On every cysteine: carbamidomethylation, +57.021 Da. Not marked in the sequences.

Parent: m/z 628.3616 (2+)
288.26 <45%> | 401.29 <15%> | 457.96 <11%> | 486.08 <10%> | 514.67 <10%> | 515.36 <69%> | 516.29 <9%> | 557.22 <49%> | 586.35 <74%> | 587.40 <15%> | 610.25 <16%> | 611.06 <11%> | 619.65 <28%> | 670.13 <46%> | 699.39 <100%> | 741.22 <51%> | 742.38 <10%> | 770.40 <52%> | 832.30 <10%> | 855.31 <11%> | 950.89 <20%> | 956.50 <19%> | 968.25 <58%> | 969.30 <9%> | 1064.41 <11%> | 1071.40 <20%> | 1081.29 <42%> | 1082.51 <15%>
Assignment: ALDWAIANLLR, 99%
Formula: C58H94N16O15 | Error: +0.2 ppm | Cleavages seen: 9 of 10 | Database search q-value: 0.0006
Interpreted peaks: 288.26: y2; 401.29: y3; 457.96: a4; 486.08: b4; 515.36: y4; 516.29: y4 isotope; 557.22: b5; 586.35: y5; 587.40: y5 isotope; 670.13: b6; 699.39: y6; 741.22: b7; 742.38: b7 isotope; 770.40: y7; 855.31: b8; 956.50: y8; 968.25: b9; 969.30: b9 isotope; 1064.41: b10-17; 1071.40: y9; 1081.29: b10

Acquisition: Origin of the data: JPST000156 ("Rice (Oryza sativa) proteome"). The sample was taken from Oryza sativa. Sample details: material: undifferentiated cultured cells; extract: tryptic digest. Proteolysis was carried out with trypsin. Acquisition instrument: LTQ Orbitrap. MS2 resolution: low (0.5 m/z tolerance).